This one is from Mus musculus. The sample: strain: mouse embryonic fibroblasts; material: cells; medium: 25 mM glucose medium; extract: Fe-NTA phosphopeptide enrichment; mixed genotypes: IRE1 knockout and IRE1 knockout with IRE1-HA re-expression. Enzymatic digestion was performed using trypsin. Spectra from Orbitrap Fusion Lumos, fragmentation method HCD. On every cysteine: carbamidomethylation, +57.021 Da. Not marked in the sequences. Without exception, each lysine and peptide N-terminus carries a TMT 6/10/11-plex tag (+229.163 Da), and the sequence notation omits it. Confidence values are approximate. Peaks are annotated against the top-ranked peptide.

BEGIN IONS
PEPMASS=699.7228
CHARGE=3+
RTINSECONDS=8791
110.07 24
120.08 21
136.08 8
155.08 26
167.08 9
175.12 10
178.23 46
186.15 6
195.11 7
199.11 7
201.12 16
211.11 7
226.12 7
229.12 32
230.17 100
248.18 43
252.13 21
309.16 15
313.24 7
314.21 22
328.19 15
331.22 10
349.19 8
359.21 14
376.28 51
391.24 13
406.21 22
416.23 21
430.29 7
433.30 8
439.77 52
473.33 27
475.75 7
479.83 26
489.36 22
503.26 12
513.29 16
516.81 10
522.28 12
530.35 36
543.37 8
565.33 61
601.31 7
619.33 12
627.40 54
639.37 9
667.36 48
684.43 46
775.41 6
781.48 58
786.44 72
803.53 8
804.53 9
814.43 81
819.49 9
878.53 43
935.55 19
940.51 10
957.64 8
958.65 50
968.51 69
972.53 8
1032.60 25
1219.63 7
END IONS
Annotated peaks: 376.28 = y1, 433.30 = y2, 530.35 = y3, 627.40 = y4, 314.21 = y4^2, 684.43 = y5, 781.48 = y6, 391.24 = y6^2, 878.53 = y7, 439.77 = y7^2, 935.55 = y8, 1032.60 = y9, 516.81 = y9^2, 565.33 = y10^2, 359.21 = b1, 416.23 = b2, 513.29 = b3, 667.36 = b5, 814.43 = b6, 968.51 = b8, 1219.63 = b11, 331.22 = a1, 639.37 = a5, 786.44 = a6, 940.51 = a8, 155.08 = int. GP, 195.11 = int. PP, 252.13 = int. GPP, 309.16 = int. GPPG, 349.19 = int. PGPP, 406.21 = int. PGPPG, 503.26 = int. PGPPGP, 120.08 = imm F, 230.17 = intact tag
Top candidate: EGPPGFPGPPGPPGPPGK
Conf.: 0.99
Molecular formula: C93[13C]8H151N21[15N]2O25
Intensity explained: 70%
Neutral mass: 2096.147 Da